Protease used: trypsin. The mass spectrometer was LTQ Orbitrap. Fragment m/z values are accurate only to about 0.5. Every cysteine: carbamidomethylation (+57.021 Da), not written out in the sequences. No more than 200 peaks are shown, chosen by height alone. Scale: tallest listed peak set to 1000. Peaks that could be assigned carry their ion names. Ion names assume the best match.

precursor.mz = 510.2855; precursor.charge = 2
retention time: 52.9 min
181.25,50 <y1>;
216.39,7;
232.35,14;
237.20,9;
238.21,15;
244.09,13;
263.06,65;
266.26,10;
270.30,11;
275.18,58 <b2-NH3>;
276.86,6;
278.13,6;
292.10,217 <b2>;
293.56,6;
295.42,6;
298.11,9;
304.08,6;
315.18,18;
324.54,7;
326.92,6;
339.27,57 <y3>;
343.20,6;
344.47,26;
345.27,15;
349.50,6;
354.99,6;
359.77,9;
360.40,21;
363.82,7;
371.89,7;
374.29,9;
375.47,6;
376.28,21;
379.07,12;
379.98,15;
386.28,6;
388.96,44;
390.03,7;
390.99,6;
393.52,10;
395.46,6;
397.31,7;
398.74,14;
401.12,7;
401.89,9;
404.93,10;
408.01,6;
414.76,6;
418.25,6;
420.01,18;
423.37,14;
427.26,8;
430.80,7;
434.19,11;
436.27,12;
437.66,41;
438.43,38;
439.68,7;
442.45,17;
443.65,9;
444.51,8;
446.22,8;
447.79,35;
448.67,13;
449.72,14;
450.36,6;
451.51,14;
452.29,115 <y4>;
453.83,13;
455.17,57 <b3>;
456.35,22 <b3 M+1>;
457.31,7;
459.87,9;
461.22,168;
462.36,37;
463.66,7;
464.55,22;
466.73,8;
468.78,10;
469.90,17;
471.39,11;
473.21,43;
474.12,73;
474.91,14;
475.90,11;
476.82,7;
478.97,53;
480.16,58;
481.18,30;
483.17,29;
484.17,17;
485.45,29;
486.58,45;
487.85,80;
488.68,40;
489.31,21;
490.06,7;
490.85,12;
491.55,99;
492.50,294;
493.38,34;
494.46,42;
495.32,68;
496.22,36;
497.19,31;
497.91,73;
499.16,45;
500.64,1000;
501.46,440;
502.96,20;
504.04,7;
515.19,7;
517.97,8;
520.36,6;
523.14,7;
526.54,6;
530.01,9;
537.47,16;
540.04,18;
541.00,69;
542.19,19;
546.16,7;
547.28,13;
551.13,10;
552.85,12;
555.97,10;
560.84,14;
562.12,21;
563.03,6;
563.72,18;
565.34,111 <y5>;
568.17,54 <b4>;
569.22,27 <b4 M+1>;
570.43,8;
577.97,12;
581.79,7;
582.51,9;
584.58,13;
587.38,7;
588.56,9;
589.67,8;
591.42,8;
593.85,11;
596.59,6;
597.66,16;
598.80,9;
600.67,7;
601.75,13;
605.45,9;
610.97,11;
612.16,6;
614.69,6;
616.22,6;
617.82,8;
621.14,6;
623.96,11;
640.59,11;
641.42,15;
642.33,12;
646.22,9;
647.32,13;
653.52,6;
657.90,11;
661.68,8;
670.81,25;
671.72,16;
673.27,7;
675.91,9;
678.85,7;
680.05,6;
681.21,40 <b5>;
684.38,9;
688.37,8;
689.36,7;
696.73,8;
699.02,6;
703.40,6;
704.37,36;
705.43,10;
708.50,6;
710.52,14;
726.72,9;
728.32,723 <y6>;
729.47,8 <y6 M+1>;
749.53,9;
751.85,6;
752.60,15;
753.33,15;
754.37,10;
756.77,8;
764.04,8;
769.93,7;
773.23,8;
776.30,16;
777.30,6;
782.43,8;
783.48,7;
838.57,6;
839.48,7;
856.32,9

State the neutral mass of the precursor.
1018.556 Da, the result of (m/z minus 1.00728) times 2.

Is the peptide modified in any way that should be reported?
Yes, this peptide carries a heavy SILAC label on R8.

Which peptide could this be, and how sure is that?
YQYLLTGR[Label:13C(6)]
Confidence in the match: near certain, 99%

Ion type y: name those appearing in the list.
y1, y3, y4, y5 and y6.

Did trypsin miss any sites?
No.